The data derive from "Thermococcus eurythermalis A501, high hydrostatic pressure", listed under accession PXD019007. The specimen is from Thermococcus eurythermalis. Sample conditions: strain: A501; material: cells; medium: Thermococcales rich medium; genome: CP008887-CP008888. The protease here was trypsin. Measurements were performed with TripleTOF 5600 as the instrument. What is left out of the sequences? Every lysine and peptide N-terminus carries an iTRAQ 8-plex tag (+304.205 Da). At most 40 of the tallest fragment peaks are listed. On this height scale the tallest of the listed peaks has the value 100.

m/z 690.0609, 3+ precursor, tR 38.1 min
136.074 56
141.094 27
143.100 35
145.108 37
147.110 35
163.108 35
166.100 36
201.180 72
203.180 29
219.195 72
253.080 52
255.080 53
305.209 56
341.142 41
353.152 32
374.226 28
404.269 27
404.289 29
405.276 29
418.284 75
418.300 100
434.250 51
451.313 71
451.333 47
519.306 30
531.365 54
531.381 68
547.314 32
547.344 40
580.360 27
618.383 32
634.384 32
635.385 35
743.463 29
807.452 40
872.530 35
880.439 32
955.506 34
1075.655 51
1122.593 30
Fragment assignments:
  418.300 b1
  451.313 y1
  531.381 b2
  580.360 y2
  743.463 b4
Candidate: LLPDQFEVLEEK
Estimated probability: 90%
Close rivals: none close
Mods: only the fixed ones
Calculated mass: 2067.1713 Da
Error: -5.1 ppm
Intensity explained: 17%
Cleavages seen: 5 of 11
Species: Thermococcus eurythermalis
Neutral mass: 2067.161 Da
Stretches of unproven order: P3-D4, Q5-E10